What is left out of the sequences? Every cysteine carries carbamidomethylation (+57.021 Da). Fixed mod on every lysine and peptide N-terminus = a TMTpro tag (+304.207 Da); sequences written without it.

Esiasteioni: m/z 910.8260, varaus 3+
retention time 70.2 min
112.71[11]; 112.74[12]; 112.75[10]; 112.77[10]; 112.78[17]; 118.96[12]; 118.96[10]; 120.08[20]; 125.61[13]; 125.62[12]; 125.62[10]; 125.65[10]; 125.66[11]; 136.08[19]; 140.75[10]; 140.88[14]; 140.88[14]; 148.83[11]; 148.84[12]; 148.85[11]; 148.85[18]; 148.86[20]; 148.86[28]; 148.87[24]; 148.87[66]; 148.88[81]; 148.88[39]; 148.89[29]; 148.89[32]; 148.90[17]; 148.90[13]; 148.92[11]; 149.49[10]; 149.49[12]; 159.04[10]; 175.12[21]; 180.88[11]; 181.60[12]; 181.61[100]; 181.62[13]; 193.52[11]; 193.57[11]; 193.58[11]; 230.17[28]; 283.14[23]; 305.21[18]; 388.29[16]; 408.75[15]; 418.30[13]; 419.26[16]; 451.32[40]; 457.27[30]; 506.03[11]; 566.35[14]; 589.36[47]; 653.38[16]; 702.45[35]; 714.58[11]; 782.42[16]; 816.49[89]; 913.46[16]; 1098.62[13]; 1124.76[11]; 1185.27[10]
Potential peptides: {"NLGINPANIGFSTLTMESDK": 0.99}
Chemical formula: C107[13C]14H198N26[15N]4O38S | Monoisotopic mass: 2729.4555 Da | Mass error: +0.2 ppm | Intensity explained: 27% | Measured neutral mass: 2729.456 Da | Termini: one end was not made by the enzyme | Order not shown by the fragments: L2-G3, P6-N8, I9-T15
Peak assignments: 451.32 (y1); 566.35 (y2); 653.38 (y3); 782.42 (y4); 913.46 (y5); 419.26 (b1); 589.36 (b3); 702.45 (b4); 816.49 (b5); 1098.62 (b8); 283.14 (internal NPA); 120.08 (F immonium); 305.21 (cleaved tag)

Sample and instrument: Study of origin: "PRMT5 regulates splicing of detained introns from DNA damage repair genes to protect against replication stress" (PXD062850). Sample source (organism): Homo sapiens. Recorded for this sample: material: Merkel cell carcinoma cells. The proteins had been digested by trypsin. Instrument: Orbitrap Eclipse, HCD.